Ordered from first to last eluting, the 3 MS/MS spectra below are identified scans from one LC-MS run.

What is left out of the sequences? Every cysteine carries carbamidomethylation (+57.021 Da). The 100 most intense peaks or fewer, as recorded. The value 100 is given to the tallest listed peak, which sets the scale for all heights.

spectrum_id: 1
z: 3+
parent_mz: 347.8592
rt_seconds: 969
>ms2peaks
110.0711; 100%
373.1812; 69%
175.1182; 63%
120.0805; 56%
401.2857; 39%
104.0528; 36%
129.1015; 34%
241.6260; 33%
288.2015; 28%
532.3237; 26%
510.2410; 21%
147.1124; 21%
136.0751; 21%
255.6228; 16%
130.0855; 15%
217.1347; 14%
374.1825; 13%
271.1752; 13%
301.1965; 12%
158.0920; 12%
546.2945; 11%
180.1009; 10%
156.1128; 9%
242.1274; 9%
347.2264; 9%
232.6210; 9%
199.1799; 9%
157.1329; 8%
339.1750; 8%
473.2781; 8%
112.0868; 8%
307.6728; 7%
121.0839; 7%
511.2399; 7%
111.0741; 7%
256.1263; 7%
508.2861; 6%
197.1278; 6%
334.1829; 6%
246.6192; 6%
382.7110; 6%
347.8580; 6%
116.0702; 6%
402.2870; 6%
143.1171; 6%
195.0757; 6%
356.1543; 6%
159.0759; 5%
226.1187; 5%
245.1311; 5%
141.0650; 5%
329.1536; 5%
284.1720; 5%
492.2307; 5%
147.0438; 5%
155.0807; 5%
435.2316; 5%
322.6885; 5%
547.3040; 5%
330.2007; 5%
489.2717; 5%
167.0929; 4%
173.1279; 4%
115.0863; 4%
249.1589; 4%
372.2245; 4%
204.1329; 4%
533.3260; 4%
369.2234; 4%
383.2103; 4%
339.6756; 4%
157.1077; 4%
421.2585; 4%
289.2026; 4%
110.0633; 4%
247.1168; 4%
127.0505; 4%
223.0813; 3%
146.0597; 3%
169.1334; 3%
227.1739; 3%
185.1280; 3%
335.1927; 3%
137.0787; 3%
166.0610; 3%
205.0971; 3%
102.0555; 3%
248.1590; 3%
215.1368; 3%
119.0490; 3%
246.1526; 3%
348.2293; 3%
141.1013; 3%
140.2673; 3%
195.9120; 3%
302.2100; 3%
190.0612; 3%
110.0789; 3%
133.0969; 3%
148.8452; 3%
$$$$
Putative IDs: {"RTDHMIIR": 0.99}
Error: +0.8 ppm
Explained intensity: 52%
Neutral mass: 1040.556 Da
Peak assignments: Imm-M at 104.0528, Imm-H at 110.0711, Imm-H isotope at 111.0741, Imm-R-NH3 at 112.0868, y(1)-H2O at 157.1077, y(1)-NH3 at 158.0920, y(1) at 175.1182, internal II-CO at 199.1799, internal MI-CO at 217.1347, internal II at 227.1739, internal MI at 245.1311, b(4)-H2O 2+ at 246.6192, b(4) 2+ at 255.6228, b(4) 2+ isotope at 256.1263, y(2)-NH3 at 271.1752, y(2) at 288.2015, y(2) isotope at 289.2026, y(5) 2+ at 335.1927, precursor 3+ at 347.8580, b(3)-NH3 at 356.1543, b(3) at 373.1812, b(3) isotope at 374.1825, y(3) at 401.2857, y(3) isotope at 402.2870, b(4)-H2O at 492.2307, b(4) at 510.2410, b(4) isotope at 511.2399, y(4) at 532.3237, y(4) isotope at 533.3260

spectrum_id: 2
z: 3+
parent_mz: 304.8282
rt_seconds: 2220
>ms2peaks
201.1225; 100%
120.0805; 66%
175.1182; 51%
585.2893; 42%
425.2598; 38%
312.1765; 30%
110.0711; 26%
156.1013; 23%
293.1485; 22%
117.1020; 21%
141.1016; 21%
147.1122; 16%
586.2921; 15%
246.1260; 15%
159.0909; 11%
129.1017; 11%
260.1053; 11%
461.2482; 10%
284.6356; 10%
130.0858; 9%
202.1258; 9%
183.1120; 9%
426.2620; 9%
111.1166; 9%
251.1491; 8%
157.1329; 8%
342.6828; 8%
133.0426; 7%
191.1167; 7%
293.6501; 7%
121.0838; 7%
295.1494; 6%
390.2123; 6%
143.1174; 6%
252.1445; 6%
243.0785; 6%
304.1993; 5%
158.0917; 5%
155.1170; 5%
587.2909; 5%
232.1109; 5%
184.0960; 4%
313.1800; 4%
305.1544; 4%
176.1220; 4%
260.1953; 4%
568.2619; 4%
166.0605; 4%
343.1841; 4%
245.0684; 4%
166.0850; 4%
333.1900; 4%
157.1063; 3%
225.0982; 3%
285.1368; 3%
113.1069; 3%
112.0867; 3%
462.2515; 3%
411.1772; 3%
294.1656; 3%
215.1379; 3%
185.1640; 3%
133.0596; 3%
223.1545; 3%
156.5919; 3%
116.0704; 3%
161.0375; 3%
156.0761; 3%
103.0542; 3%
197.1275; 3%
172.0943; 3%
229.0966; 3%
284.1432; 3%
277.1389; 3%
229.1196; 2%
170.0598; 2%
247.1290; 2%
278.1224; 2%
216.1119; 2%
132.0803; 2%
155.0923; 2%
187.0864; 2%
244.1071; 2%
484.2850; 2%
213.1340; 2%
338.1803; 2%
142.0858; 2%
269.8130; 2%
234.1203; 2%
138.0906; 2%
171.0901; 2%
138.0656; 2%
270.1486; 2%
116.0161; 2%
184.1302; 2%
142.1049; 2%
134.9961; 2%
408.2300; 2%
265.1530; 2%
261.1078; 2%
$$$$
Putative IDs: {"DIVCIHR": 0.98}
Error: -2.1 ppm
Explained intensity: 54%
Neutral mass: 911.463 Da
Peak assignments: Imm-H at 110.0711, Imm-R-NH3 at 112.0867, Imm-C(cam) at 133.0426, y(2) 2+ at 156.5919, y(1)-H2O at 157.1063, y(1)-NH3 at 158.0917, y(1) at 175.1182, y(1) isotope at 176.1220, a(2) at 201.1225, a(2) isotope at 202.1258, y(3) 2+ at 213.1340, internal IH-CO at 223.1545, b(2) at 229.1196, internal VC-CO at 232.1109, internal IH at 251.1491, internal VC at 260.1053, internal VC isotope at 261.1078, y(4)-NH3 2+ at 284.6356, y(4)-NH3 2+ isotope at 285.1368, y(4) 2+ at 293.1485, y(4) 2+ isotope at 293.6501, y(2)-H2O at 294.1656, y(2)-NH3 at 295.1494, y(2) at 312.1765, y(2) isotope at 313.1800, y(5) 2+ at 342.6828, y(5) 2+ isotope at 343.1841, y(3)-NH3 at 408.2300, internal CIH at 411.1772, y(3) at 425.2598, y(3) isotope at 426.2620, y(4)-NH3 at 568.2619, y(4) at 585.2893, y(4) isotope at 586.2921, y(4) 2nd isotope at 587.2909

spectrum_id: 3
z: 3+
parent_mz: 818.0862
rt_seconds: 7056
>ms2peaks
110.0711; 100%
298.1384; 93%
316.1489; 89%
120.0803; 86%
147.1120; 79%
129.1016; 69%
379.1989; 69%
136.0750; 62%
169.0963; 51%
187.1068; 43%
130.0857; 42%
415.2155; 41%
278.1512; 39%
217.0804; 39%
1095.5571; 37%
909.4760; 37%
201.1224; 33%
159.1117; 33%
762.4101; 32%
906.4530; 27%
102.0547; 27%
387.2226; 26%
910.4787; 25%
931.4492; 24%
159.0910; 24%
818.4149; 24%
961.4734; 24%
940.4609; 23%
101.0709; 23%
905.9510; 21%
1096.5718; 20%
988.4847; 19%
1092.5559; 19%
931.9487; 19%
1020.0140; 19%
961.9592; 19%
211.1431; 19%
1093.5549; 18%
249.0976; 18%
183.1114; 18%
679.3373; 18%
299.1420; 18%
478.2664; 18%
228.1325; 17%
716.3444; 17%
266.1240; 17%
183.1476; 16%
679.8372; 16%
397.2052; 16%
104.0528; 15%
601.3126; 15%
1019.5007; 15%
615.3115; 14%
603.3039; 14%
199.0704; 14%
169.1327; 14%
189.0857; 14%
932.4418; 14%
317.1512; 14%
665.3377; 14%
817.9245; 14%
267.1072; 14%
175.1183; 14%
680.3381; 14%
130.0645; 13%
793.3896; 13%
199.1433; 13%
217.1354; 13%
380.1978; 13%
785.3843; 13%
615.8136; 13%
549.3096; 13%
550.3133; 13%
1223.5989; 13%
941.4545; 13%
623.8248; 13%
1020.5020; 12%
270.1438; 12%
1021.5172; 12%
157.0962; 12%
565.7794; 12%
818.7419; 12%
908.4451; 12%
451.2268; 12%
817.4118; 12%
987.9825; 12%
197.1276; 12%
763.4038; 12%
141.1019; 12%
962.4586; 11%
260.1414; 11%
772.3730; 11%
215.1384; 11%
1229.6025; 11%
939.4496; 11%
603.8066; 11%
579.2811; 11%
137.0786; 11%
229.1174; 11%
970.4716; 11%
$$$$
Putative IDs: {"VSEVVQHELAHQWFGNLVTMK": 0.99}
Error: -0.1 ppm
Explained intensity: 75%
Neutral mass: 2451.237 Da
Peak assignments: Imm-Q at 101.0709, Imm-E at 102.0547, Imm-M at 104.0528, Imm-H at 110.0711, Imm-F at 120.0803, y(1)-H2O at 129.1016, y(1)-NH3 at 130.0857, y(1) at 147.1120, Imm-W at 159.0910, a(2) at 159.1117, b(2)-H2O at 169.0963, internal VT-H2O at 183.1114, b(2) at 187.1068, internal SE-CO at 189.0857, internal SE-H2O at 199.0704, internal VV at 199.1433, internal VT at 201.1224, internal SE at 217.0804, internal VQ at 228.1325, internal EV at 229.1174, internal HE-H2O at 249.0976, y(2)-H2O at 260.1414, internal QH at 266.1240, internal HE at 267.1072, y(2) at 278.1512, b(3)-H2O at 298.1384, b(3)-H2O isotope at 299.1420, b(3) at 316.1489, b(3) isotope at 317.1512, y(3) at 379.1989, a(4) at 387.2226, b(4)-H2O at 397.2052, b(4) at 415.2155, internal HELA at 451.2268, y(4) at 478.2664, y(10)-H2O 2+ at 603.3039, y(10)-H2O 2+ isotope at 603.8066, b(11) 2+ at 615.3115, b(11) 2+ isotope at 615.8136, b(12) 2+ at 679.3373, b(12) 2+ isotope at 679.8372, b(12) 2+ 2nd isotope at 680.3381, y(12) 2+ at 716.3444, y(7) at 762.4101, b(13) 2+ at 772.3730, y(15) 2+ at 905.9510, y(15) 2+ isotope at 906.4530, b(8) at 908.4451, y(8) at 909.4760, y(8) isotope at 910.4787, b(16) 2+ at 931.4492, b(16) 2+ isotope at 931.9487, y(16)-NH3 2+ at 961.4734, b(17) 2+ at 987.9825, b(17) 2+ isotope at 988.4847, y(17) 2+ at 1019.5007, b(10) at 1092.5559, b(10) isotope at 1093.5549, y(9) at 1095.5571, y(10) at 1223.5989, b(11) at 1229.6025

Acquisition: Digested with trypsin. Tandem mass spectra were obtained on Q Exactive by means of HCD fragmentation.